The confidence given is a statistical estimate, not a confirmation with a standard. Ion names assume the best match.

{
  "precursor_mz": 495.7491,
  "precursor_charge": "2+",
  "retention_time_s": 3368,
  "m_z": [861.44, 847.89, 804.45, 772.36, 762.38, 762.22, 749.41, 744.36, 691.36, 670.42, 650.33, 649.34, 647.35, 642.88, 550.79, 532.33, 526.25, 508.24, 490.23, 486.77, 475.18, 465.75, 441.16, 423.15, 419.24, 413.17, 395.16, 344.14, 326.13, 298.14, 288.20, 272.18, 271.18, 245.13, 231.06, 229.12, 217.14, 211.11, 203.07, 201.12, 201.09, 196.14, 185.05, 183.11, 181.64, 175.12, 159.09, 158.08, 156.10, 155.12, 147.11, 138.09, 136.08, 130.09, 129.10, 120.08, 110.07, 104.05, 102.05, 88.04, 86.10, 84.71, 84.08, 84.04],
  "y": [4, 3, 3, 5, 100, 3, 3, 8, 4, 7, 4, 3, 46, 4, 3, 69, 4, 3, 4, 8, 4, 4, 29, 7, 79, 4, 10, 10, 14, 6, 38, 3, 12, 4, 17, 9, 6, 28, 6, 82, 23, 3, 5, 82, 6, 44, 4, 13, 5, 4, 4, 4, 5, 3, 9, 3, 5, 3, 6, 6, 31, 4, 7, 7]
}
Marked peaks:
175.12 y1 +R
288.20 y2 +I
419.24 y3 +M
532.33 y4 +L
647.35 y5 +D
762.38 y6 +D
861.44 y7 +V
229.12 b2 +EV
344.14 b3 +D
271.18 y2-NH3
744.36 y6-H2O
211.11 b2-H2O
326.13 b3-H2O
441.16 b4-H2O
102.05 a1
201.12 a2
203.07 DD-CO internal
217.14 LM-CO internal
231.06 DD internal
245.13 LM internal
475.18 DDLM internal
84.04 imm(E-H2O)
86.10 imm(L/I)
88.04 imm(D)
104.05 imm(M)
ID: EVDDLMIR [99%]
Modified residues: none
Formula: C41H71N11O15S
Calculated monoisotopic mass: 989.4852 Da
Precursor error: -1.5 ppm
Bonds covered: 7 of 7
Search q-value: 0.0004
Precursor neutral mass: 989.484 Da
Stretches of unproven order: none

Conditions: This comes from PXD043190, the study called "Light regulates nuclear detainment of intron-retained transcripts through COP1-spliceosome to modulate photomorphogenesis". The sample was sourced from Arabidopsis thaliana. Sample details: genotype: DCS3 overexpression (HA tag); treatment: immunoprecipitation bait DCS3 (HA tag). Enzyme: trypsin. The peptide ions were fragmented by HCD; the mass spectrometer was Orbitrap Fusion.